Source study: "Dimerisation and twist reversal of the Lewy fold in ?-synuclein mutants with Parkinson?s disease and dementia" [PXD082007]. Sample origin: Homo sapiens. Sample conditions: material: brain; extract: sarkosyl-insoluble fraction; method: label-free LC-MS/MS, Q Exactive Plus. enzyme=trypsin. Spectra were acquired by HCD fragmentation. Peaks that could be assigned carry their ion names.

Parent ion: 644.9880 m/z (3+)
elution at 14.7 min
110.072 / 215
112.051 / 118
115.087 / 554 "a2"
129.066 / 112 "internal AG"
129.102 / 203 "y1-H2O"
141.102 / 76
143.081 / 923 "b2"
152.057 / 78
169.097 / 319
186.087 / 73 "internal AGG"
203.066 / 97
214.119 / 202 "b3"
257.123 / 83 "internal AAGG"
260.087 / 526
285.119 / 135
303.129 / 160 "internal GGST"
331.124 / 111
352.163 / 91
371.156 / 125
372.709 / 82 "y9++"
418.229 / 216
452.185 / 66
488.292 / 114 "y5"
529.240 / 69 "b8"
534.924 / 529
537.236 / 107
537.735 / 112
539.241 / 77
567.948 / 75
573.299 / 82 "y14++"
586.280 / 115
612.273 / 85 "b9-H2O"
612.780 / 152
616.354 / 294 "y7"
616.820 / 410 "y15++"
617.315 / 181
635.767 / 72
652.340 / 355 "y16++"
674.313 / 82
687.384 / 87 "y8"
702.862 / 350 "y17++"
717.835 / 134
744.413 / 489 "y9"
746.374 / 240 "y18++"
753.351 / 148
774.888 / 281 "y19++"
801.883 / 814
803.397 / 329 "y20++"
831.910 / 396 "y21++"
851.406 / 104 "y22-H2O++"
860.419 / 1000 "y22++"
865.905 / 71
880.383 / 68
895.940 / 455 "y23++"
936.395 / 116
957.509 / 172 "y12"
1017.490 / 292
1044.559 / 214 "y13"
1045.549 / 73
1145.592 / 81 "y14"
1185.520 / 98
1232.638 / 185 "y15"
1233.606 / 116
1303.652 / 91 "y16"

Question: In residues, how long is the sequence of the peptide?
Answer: It contains 25 residues.

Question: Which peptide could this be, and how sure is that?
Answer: AAAGGGGSTASTSGGVGAGAGARGK
Match confidence: confident

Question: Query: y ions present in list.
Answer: y5, y7, y8, y9, y12, y13, y14, y15, y16, y17, y18, y19, y20, y21, y22 and y23.

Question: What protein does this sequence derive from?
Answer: Arf-GAP with GTPase, ANK repeat and PH domain-containing protein 2 (AGAP2, Q99490), residues 241 to 265.

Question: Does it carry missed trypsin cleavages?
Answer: The missed-cleavage count is 1, with no cut after R23.

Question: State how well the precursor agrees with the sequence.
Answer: Against the calculated m/z of 644.9876, the error is +0.6 ppm.